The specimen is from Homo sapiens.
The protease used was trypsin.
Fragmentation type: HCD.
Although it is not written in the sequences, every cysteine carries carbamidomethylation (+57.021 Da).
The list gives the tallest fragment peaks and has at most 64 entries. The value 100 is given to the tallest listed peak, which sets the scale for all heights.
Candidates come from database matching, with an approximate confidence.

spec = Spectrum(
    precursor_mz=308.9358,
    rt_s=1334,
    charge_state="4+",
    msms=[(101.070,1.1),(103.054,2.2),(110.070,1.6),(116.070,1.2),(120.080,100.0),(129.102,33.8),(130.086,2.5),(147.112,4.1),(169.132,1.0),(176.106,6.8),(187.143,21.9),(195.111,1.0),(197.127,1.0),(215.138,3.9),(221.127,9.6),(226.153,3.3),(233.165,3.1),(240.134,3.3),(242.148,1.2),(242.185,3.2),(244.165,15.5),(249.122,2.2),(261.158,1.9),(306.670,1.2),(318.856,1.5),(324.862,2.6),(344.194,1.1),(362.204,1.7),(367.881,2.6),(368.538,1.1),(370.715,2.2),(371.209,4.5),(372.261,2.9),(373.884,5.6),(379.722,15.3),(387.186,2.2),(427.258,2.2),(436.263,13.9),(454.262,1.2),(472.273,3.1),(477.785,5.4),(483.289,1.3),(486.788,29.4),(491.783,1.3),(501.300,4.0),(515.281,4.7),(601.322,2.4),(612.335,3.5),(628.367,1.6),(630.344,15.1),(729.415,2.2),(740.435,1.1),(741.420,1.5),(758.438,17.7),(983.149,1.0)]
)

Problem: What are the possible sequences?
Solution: LFTLKEEKPK
Match confidence: 0.99

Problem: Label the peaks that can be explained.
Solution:
120.080: immonium F
129.102: y1-H2O
130.086: y1-NH3
147.112: y1
187.143: TL-CO internal
197.127: TL-H2O internal
215.138: TL internal
221.127: FT-CO internal
226.153: y2-H2O
233.165: a2
242.148: y4-H2O++
242.185: LK internal
244.165: y2
249.122: FT internal
261.158: b2
306.670: y5-H2O++
324.862: y8+++
344.194: b3-H2O
362.204: b3
370.715: y6-H2O++
371.209: y6-NH3++
372.261: y3
373.884: y9+++
379.722: y6++
387.186: KEE internal
427.258: y7-H2O++
436.263: y7++
472.273: TLKE internal
477.785: y8-H2O++
483.289: y4-H2O
486.788: y8++
501.300: y4
515.281: KEEK internal
612.335: y5-H2O
630.344: y5
758.438: y6

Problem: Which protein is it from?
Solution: ADP-ribosylation factor-like protein 6-interacting protein 1 (ARL6IP1, Q15041), residues 126 to 135.